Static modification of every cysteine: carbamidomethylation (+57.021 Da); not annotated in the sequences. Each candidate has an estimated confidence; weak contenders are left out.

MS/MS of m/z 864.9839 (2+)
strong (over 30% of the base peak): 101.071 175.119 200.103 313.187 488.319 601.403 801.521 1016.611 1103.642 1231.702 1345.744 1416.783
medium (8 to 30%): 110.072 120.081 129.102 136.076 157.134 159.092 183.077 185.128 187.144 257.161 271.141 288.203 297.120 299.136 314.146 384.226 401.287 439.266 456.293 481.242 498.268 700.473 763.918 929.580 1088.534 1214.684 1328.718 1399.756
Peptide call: LAQANQSSQTVLSLLR, probability 99%
Modified residues: none; Chemical formula: C73H129N23O25; Error: +0.1 ppm; Bond coverage: 14 of 15; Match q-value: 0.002; Specificity: one end was not made by the enzyme; Order not fixed by the main ion series: L1-A2
Matched peaks:
imm Q	101.071
a2	157.134
y1	175.119
b2	185.128
AQ internal	200.103
AQA internal	271.141
y2	288.203
b3	313.187
QAN internal	314.146
b4	384.226
y3	401.287
y8-H2O++	456.293
b5-NH3	481.242
y4	488.319
b5	498.268
y5	601.403
y6	700.473
y14-H2O++	763.918
y7	801.521
y8	929.580
y9	1016.611
y10	1103.642
y11-NH3	1214.684
y11	1231.702
y12-NH3	1328.718
y12	1345.744
y13-NH3	1399.756
y13	1416.783

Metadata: Taxonomy: Methylomonas sp. Sample details: strain: DH-1; material: cells; medium: nitrate mineral salts medium with 20% methane. The protease here was trypsin. Fragmentation was carried out by HCD, with Q Exactive Plus as the instrument.